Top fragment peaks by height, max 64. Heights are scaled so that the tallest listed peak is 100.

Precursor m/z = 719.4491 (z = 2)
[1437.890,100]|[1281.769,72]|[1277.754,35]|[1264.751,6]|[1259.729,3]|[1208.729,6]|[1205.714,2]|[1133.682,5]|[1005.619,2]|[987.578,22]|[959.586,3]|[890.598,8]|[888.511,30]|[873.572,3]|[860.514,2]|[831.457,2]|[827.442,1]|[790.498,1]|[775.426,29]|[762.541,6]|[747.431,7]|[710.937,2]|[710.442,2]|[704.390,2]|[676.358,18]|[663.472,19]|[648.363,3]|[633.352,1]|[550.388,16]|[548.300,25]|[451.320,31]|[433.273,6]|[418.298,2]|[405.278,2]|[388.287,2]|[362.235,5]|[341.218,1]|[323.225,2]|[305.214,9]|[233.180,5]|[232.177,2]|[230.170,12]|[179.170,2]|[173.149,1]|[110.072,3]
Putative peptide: (tmtpro)-GADQVLVK(tmtpro) [0.99]
PTMs: a TMTpro tag on the N-terminus and a TMTpro tag on K8
Chemical formula: C52[13C]14H114N12[15N]4O18
Monoisotopic mass: 1436.8848 Da
Explained intensity: 67%
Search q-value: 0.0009
Source protein: Titin (TTN, A0A9F5I8Y1)
Residues: 30580-30587
Precursor neutral mass: 1436.884 Da
Residues the ladder does not order: none
Identified fragments: tag ion 305.214 | int QVL 341.218 | b1 362.235 | a2 405.278 | b2 433.273 | y1 451.320 | b3 548.300 | y2 550.388 | a4 648.363 | y3 663.472 | b4 676.358 | p-H2O²⁺ 710.442 | p-NH3²⁺ 710.937 | a5 747.431 | y4 762.541 | b5 775.426 | a6 860.514 | y5-NH3 873.572 | b6 888.511 | y5 890.598 | a7 959.586 | b7 987.578 | y6 1005.619 | p 1437.890

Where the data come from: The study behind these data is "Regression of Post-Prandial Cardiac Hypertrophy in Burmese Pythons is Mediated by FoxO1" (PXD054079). Organism of origin: Python bivittatus. Sample conditions: material: heart ventricle tissue; mixed: pooled feeding timepoints (TMT multiplex). Proteins were subjected to digestion with trypsin. The measurements were made on Q Exactive HF-X. Fragments with a clear isotope pattern were recalculated as singly charged ions.